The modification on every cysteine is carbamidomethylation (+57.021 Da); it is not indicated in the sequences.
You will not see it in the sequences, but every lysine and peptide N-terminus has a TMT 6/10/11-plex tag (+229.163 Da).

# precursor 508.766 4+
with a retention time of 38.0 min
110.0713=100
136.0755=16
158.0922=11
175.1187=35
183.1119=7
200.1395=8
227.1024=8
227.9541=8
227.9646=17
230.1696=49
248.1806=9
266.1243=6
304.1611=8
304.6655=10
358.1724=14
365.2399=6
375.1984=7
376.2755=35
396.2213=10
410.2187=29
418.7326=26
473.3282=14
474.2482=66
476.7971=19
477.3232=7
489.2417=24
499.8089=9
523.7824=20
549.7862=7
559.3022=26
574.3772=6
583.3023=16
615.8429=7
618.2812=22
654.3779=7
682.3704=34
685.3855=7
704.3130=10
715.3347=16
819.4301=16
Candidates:
1. HSEVHQVAISPENAER [0.99]
PTMs: only the fixed ones | Neutral mass: 2031.035 Da
Peak labels:
mz,ion
110.0713,Imm-H
158.0922,y1-NH3
175.1187,y1
227.1024,internal-PE
230.1696,whole tag
266.1243,internal-HQ
304.1611,y2
358.1724,y6++
375.1984,y3
410.2187,b5++
474.2482,b6++
489.2417,y4
523.7824,b7++
559.3022,b8++
583.3023,b3
615.8429,b9++
618.2812,y5
654.3779,a4
682.3704,b4
715.3347,y6
819.4301,b5

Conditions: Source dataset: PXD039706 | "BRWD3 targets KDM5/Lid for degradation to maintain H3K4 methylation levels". Biological source: Drosophila melanogaster. Cleaved with trypsin. MS/MS on Orbitrap Fusion, fragmentation by HCD.